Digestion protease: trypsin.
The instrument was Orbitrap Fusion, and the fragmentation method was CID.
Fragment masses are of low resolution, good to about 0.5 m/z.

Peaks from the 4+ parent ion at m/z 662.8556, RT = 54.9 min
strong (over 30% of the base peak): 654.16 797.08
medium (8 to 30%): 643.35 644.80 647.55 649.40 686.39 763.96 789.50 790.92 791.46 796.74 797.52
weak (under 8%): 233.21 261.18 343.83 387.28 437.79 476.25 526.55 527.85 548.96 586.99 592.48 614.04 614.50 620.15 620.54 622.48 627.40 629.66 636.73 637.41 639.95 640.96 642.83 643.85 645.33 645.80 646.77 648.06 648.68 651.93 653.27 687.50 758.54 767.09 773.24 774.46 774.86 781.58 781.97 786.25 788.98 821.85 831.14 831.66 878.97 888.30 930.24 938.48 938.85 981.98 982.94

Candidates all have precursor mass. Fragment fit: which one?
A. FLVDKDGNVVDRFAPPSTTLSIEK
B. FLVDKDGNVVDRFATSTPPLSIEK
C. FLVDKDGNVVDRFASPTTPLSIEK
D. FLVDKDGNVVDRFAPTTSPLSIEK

The answer is D. Ion types: b and y; matched: 16 for A, 17 for B, 17 for C and 21 for D.

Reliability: 99%
Peak annotations: 476.25 y4, 686.39 y6, 781.58 y14^2, 831.14 y15^2, 644.80 y18^3, 763.96 y21^3, 797.08 y22^3, 261.18 b2, 790.92 y22-18^3, 233.21 a2, 687.50 y6 isotope